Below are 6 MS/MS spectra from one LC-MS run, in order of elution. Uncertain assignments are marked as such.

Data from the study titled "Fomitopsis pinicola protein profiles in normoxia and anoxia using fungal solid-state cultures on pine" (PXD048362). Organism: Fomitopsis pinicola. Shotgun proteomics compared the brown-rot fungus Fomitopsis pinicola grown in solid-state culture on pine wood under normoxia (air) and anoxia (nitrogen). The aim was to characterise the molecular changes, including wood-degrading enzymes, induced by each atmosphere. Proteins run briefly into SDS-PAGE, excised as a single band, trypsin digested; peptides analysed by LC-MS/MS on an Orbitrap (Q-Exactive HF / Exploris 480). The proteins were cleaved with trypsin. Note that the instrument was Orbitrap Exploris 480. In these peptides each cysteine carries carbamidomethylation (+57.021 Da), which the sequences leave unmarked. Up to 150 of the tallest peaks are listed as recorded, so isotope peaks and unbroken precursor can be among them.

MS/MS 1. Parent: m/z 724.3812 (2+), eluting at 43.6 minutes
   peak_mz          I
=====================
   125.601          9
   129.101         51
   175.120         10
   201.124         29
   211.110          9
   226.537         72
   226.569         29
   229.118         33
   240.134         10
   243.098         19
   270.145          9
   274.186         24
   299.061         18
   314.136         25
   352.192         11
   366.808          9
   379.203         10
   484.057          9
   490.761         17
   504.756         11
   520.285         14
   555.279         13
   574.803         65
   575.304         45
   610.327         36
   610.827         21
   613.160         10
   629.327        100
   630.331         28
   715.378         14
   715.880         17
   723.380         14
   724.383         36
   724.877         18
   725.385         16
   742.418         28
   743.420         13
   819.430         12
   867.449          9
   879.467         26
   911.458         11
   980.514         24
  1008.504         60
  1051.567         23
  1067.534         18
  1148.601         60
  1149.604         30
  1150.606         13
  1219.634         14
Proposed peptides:
#1 EVAPATHLPEEVR (0.99)
Modifications: none
Ions assigned: 629.327 -> y(5), 574.803 -> y(10)++, 1148.601 -> y(10), 575.304 -> y(10)++ iso1, 610.327 -> y(11)++, 724.383 -> precursor++, 229.118 -> b(2), 1149.604 -> y(10) iso1, 201.124 -> a(2), 630.331 -> y(5) iso1, 742.418 -> y(6), 879.467 -> y(7), 980.514 -> y(8), 274.186 -> y(2), 1051.567 -> y(9), 610.827 -> y(11)++ iso1, 715.880 -> precursor-NH3++, 490.761 -> y(8)++, 715.378 -> precursor-H2O++, 520.285 -> internal PATHL, 1219.634 -> y(11), 743.420 -> y(6) iso1, 1150.606 -> y(10) iso2, 819.430 -> b(8), 240.134 -> internal APA, 175.120 -> y(1), 379.203 -> b(4)-H2O, 211.110 -> b(2)-H2O, 270.145 -> internal PAT

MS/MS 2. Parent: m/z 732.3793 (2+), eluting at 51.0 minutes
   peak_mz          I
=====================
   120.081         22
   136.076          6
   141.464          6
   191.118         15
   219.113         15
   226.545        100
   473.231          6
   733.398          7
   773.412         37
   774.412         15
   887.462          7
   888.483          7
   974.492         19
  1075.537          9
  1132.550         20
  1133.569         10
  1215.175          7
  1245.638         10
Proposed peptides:
#1 FALGTSNPSALRET (0.90)
Modifications: none
Ions assigned: 773.412 -> y(7), 120.081 -> immonium F, 1132.550 -> y(11), 974.492 -> y(9), 191.118 -> a(2), 774.412 -> y(7) iso1, 219.113 -> b(2), 1245.638 -> y(12), 1075.537 -> y(10), 887.462 -> y(8)

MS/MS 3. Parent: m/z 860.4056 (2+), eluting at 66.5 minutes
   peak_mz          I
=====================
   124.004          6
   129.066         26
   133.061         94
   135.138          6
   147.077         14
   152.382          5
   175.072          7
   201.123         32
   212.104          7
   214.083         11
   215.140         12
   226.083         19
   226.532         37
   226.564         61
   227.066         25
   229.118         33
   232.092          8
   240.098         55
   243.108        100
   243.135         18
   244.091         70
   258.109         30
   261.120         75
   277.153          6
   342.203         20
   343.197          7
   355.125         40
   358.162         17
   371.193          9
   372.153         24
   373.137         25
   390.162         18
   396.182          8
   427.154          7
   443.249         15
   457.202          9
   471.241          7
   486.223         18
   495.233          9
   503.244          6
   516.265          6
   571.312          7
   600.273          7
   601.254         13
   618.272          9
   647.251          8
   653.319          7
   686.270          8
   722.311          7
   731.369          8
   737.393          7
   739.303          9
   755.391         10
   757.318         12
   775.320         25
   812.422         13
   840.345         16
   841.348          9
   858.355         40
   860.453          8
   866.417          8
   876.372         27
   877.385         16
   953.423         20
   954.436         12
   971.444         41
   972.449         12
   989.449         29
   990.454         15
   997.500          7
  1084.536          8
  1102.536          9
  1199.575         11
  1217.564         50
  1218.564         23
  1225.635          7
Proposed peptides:
#1 SSGSSGPSGATIIDIEQN (0.99)
Modifications: none
Protein match: Aspergillopepsin (FOMPIDRAFT_1022551, S8FPQ4)
Ions assigned: 243.108 -> y(2)-H2O, 133.061 -> y(1), 261.120 -> y(2), 244.091 -> y(2)-NH3, 240.098 -> internal EQ-H2O, 1217.564 -> b(14), 971.444 -> b(12)-H2O, 858.355 -> b(11)-H2O, 229.118 -> internal ID, 201.123 -> internal ID-CO, 258.109 -> internal EQ, 989.449 -> b(12), 876.372 -> b(11), 129.066 -> internal GA, 373.137 -> y(3)-NH3, 775.320 -> b(10), 372.153 -> y(3)-H2O, 1218.564 -> b(14) iso1, 342.203 -> internal IID, 486.223 -> y(4)-NH3, 390.162 -> y(3), 243.135 -> internal IE, 358.162 -> internal DIE, 990.454 -> b(12) iso1, 443.249 -> internal TIID, 147.077 -> a(2), 601.254 -> y(5)-NH3, 972.449 -> b(12)-H2O iso1, 757.318 -> b(10)-H2O, 215.140 -> internal TI, 1199.575 -> b(14)-H2O, 214.083 -> b(3)-H2O, 618.272 -> y(5), 1102.536 -> b(13), 371.193 -> internal IEQ, 232.092 -> b(3), 1084.536 -> b(13)-H2O, 647.251 -> b(8), 731.369 -> y(6), 686.270 -> b(9)-H2O, 343.197 -> internal GATI, 175.072 -> b(2), 600.273 -> y(5)-H2O, 503.244 -> y(4)

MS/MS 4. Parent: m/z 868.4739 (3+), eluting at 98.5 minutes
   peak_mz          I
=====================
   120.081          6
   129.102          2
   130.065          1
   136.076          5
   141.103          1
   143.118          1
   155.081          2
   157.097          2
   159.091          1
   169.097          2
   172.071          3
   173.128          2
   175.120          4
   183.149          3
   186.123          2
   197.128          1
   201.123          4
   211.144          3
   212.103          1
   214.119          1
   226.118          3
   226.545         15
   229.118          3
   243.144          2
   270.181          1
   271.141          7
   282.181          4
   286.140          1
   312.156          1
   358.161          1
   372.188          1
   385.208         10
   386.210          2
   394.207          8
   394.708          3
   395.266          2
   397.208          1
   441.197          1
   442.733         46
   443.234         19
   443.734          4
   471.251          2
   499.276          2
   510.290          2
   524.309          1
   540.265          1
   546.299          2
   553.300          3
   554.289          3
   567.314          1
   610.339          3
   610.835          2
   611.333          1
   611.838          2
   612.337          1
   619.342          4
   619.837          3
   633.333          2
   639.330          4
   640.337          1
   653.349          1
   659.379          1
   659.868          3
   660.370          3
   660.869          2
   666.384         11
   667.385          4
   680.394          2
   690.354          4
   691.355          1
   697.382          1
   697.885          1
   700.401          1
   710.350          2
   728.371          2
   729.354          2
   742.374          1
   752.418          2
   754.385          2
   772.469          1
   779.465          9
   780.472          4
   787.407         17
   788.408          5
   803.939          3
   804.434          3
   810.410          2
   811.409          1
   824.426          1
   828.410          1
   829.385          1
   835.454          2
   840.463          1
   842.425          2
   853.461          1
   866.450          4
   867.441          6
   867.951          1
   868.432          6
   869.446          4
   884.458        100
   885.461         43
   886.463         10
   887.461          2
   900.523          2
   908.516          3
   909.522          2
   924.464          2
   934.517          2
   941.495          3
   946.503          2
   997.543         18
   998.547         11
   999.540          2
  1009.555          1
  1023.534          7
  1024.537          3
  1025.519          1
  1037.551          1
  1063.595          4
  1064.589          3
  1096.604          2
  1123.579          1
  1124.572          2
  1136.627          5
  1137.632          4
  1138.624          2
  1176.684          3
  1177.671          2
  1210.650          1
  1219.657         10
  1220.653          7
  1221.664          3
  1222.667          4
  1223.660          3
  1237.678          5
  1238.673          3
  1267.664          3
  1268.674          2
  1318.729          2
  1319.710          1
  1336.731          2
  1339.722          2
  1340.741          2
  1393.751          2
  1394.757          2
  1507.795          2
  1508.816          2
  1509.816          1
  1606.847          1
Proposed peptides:
#1 VGLDPALIEDITVGNVLPPGSGASAAR(me) (0.65)
Ions assigned: 884.458 -> y(10), 442.733 -> y(10)++, 885.461 -> y(10) iso1, 443.234 -> y(10)++ iso1, 997.543 -> y(11), 787.407 -> y(9), 666.384 -> b(7), 998.547 -> y(11) iso1, 1219.657 -> b(12)-H2O, 385.208 -> b(4), 886.463 -> y(10) iso2, 779.465 -> b(8), 394.207 -> y(9)++, 271.141 -> internal VGN, 1220.653 -> b(12)-H2O iso1, 1023.534 -> b(10), 1136.627 -> b(11), 1237.678 -> b(12), 788.408 -> y(9) iso1, 443.734 -> y(10)++ iso2, 690.354 -> y(8), 667.385 -> b(7) iso1, 1222.667 -> b(12)-H2O iso3, 201.123 -> internal TV, 866.450 -> y(10)-H2O, 780.472 -> b(8) iso1, 1137.632 -> b(11) iso1, 282.181 -> internal PAL, 394.708 -> y(9)++ iso1, 172.071 -> internal GN, 1024.537 -> b(10) iso1, 1221.664 -> b(12)-H2O iso2, 1267.664 -> y(14), 553.300 -> b(6), 908.516 -> b(9), 1238.673 -> b(12) iso1, 211.144 -> internal LP, 183.149 -> internal LP-CO, 229.118 -> internal LD, 546.299 -> y(6), 169.097 -> internal PA, 157.097 -> b(2), 1507.795 -> b(15), 386.210 -> b(4) iso1, 129.102 -> a(2), 835.454 -> y(26)+++, 186.123 -> internal NV-CO, 1268.674 -> y(14) iso1, 395.266 -> internal PALI, 243.144 -> y(2)-NH3, 1096.604 -> y(12), 633.333 -> y(7), 173.128 -> internal TV-CO, 909.522 -> b(9) iso1, 1394.757 -> b(14) iso1, 887.461 -> y(10) iso3, 499.276 -> y(11)++, 155.081 -> internal PG, 1393.751 -> b(14), 1336.731 -> b(13), 1318.729 -> b(13)-H2O, 286.140 -> internal GLD, 397.208 -> internal LDPA, 1210.650 -> y(13), 270.181 -> b(3), 214.119 -> internal NV, 141.103 -> internal PA-CO, 691.355 -> y(8) iso1, 358.161 -> internal IED, 372.188 -> internal TVGN, 524.309 -> internal PALIE

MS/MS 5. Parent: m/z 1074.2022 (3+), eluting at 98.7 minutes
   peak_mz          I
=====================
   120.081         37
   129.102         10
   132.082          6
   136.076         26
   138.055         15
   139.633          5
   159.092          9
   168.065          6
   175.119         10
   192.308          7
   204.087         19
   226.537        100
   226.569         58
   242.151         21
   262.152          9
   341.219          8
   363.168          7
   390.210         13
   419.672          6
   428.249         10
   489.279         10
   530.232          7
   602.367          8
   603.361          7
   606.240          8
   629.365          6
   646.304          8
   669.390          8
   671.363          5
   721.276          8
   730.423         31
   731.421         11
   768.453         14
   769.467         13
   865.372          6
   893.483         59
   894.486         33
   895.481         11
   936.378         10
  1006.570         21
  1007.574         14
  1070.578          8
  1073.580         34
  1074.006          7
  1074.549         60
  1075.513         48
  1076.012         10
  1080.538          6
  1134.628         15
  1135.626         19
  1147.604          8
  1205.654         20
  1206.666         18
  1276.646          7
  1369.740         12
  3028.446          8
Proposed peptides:
#1 IQVSQLVSQ(deam)DPYTEDFYAQIYGALVQSR as its M+1 isotope (0.75)
#2 IQVSQLVSQDPYTEDFYAQIYGALVQSR as its M+2 isotope (0.15)
The 1 Da shift has two readings: isotope or deamidation.
Protein match: mRNA decay factor PAT1 domain-containing protein (FOMPIDRAFT_1162721, S8E7U4)
Ions assigned (best match): 893.483 -> y(8), 120.081 -> immonium F, 894.486 -> y(8) iso1, 730.423 -> y(7), 136.076 -> immonium Y, 1006.570 -> y(9), 242.151 -> b(2), 1205.654 -> y(11), 1135.626 -> y(10) iso1, 1206.666 -> y(11) iso1, 1134.628 -> y(10), 768.453 -> b(7), 1007.574 -> y(9) iso1, 390.210 -> y(3), 731.421 -> y(7) iso1, 175.119 -> y(1), 428.249 -> b(4), 489.279 -> y(4), 262.152 -> y(2), 606.240 -> internal PYTED, 669.390 -> b(6), 3028.446 -> b(27)-NH3, 341.219 -> b(3), 602.367 -> y(5), 363.168 -> internal YAQ

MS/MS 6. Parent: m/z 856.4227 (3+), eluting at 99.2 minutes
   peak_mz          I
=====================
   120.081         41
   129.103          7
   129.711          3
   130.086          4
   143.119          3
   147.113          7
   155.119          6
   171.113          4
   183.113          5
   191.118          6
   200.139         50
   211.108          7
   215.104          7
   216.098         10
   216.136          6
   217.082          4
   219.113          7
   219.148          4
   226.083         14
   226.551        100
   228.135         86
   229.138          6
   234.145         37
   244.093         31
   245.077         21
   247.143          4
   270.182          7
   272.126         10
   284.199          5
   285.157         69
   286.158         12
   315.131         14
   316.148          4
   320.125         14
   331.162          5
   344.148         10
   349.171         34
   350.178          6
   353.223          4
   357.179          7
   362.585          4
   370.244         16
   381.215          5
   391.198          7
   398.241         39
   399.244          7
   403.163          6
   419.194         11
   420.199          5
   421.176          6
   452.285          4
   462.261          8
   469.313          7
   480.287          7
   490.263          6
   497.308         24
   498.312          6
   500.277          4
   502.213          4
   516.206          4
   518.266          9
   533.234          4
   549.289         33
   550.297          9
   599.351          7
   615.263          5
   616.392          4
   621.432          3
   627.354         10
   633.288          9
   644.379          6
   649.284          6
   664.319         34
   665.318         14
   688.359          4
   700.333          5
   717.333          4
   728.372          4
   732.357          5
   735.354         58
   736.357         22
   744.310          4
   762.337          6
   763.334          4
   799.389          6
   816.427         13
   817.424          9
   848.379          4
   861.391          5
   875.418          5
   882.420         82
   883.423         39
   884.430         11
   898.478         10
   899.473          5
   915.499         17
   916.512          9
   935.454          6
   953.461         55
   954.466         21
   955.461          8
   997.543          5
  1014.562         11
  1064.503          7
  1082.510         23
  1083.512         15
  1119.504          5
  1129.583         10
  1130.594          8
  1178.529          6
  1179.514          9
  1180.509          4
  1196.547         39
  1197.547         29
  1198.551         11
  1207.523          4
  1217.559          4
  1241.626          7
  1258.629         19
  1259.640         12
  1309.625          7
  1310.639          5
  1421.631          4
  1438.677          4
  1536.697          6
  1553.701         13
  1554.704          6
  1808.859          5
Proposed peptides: not identified